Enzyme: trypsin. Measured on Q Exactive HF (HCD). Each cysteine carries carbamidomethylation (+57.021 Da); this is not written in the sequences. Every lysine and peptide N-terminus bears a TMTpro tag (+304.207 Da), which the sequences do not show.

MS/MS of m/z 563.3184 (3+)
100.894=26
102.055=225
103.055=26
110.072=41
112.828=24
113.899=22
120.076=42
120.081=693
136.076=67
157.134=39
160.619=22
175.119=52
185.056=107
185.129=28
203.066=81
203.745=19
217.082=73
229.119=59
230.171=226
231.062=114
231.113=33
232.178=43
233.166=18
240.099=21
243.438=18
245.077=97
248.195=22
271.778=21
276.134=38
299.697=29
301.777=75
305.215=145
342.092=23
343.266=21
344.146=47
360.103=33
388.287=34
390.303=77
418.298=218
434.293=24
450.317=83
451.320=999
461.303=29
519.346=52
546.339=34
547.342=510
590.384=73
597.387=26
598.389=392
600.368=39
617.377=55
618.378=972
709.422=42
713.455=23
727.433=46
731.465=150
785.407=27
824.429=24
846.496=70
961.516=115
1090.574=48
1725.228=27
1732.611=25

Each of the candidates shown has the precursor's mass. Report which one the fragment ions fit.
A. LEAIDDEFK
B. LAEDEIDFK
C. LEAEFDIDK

The peptide is LEAIDDEFK (A).

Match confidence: almost certain
Fragment ions: 451.32 = y1, 598.39 = y2, 299.70 = y2++, 727.43 = y3, 418.30 = b1, 547.34 = b2, 618.38 = b3, 731.47 = b4, 846.50 = b5, 961.52 = b6, 434.29 = y1-NH3, 709.42 = y3-H2O, 600.37 = b3-H2O, 713.46 = b4-H2O, 390.30 = a1, 519.35 = a2, 590.38 = a3, 157.13 = internal AI-CO, 185.13 = internal AI, 203.07 = internal DD-CO, 217.08 = internal DE-CO, 229.12 = internal ID, 231.06 = internal DD, 245.08 = internal DE, 342.09 = internal DDE-H2O, 344.15 = internal IDD, 360.10 = internal DDE, 102.06 = imm. E, 120.08 = imm. F, 305.22 = cleaved tag